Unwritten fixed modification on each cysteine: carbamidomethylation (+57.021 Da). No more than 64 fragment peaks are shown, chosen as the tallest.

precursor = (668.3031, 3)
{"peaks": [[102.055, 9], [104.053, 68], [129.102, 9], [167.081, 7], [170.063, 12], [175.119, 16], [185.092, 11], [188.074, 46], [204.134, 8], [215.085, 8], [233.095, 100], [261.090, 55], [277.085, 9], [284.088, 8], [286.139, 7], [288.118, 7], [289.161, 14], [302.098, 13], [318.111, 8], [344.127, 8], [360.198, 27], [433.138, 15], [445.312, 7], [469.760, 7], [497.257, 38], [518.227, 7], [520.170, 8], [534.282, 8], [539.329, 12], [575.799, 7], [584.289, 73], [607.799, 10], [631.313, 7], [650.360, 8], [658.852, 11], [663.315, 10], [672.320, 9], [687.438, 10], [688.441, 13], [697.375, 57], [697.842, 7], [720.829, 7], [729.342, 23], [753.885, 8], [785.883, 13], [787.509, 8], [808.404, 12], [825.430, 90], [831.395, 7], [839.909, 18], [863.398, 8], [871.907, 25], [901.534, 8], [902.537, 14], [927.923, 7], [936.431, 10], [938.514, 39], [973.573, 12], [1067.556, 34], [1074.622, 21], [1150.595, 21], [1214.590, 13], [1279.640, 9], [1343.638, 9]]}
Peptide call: MEGDLNEM(+15.99)EIQLSHANR
How sure: very strong
PTMs: oxidation on M8; Molecular formula: C80H131N25O31S2; Share of listed intensity explained: 78%; Bond coverage: 16 of 16; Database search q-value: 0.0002; Measured neutral mass: 2001.887 Da; Residues whose order the peaks leave open: none
Explained peaks: 175.12 = y1; 289.16 = y2; 360.20 = y3; 497.26 = y4; 584.29 = y5; 697.38 = y6; 825.43 = y7; 938.51 = y8; 469.76 = y8++; 1067.56 = y9; 534.28 = y9++; 1214.59 = y10; 607.80 = y10++; 1343.64 = y11; 672.32 = y11++; 729.34 = y12++; 785.88 = y13++; 871.91 = y15++; 936.43 = y16++; 261.09 = b2; 318.11 = b3; 433.14 = b4; 808.40 = y7-NH3; 1150.60 = y10-CH4SO; 575.80 = y10-CH4SO++; 1279.64 = y11-CH4SO; 663.32 = y11-H2O++; 720.83 = y12-NH3++; 753.89 = y13-CH4SO++; 839.91 = y15-CH4SO++; 863.40 = y15-NH3++; 927.92 = y16-NH3++; 233.10 = a2; 277.09 = EM(+15.99) internal; 284.09 = EGD-H2O internal; 286.14 = GDL internal; 302.10 = EGD internal; 518.23 = M(+15.99)EIQ internal; 520.17 = NEM(+15.99)E internal; 102.06 = imm E; 104.05 = imm M

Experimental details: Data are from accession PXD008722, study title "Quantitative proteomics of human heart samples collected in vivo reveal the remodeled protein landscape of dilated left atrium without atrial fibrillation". Origin (species): Homo sapiens. Proteolysis: trypsin. Instrument: Q Exactive; fragmentation: HCD.